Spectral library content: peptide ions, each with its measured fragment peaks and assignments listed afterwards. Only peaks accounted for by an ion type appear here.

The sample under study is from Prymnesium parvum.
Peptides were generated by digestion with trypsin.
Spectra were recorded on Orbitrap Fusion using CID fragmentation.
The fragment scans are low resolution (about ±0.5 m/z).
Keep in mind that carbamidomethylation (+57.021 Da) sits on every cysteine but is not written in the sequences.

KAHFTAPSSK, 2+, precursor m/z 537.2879
528.76=1000 prec-H2O++
473.25=670 y9++
438.22=549 y8++
737.41=544 y7+
874.43=364 y8+
418.31=319 y4+
590.20=297 y6+
484.25=280 b4+
875.53=175 y8+ isotope
656.40=166 b6+
319.12=163 b3-H2O+
337.21=140 b3+
489.43=140 y5+
945.51=133 y9+
419.20=119 y4+ isotope
Assignment confidence: 99%

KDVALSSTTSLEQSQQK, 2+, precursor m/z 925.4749
917.43=1000 prec-NH3++
527.30=940 b5+
1323.72=858 y12+
747.47=732 y6+
861.48=677 y16++
802.46=531 b8+
490.32=527 y4+
1149.65=438 y10+
947.59=400 y8+
852.41=371 b16++ or y16-H2O++
1236.75=354 y11+
414.22=316 b4+
748.29=300 y6+ isotope
Assignment confidence: 99%

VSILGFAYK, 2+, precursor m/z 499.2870
585.29=1000 y5+
811.52=708 y7+
698.37=605 y6+
413.25=411 b4+
282.18=394 b3-H2O+
490.30=294 prec-H2O++
187.13=239 b2+
898.48=222 y8+
385.24=195 a4+
300.08=152 b3+
406.19=149 y7++
528.35=82 y4+
381.17=78 y3+
159.13=71 a2+
310.21=70 y2+
395.30=65 b4-H2O+
851.49=54 b8+
688.30=36 b7+
470.27=35 b5+
670.40=35 b7-H2O+
449.86=25 y8++
823.51=23 a8+
Assignment confidence: 99%

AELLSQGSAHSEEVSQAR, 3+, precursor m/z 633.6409
737.31=1000 y14++
793.86=590 y15++
314.21=458 b3+
461.26=403 y4+
567.24=328 y16+++
427.28=280 b4+
201.09=208 b2+
849.87=192 y16++
689.37=180 y6+
625.33=144 b6-NH3+
560.37=136 y5+
462.23=132 y4+ isotope
719.84=109 b14++
374.22=92 y3+
627.93=90 prec-H2O+++
693.29=89 y13++
Assignment confidence: 99%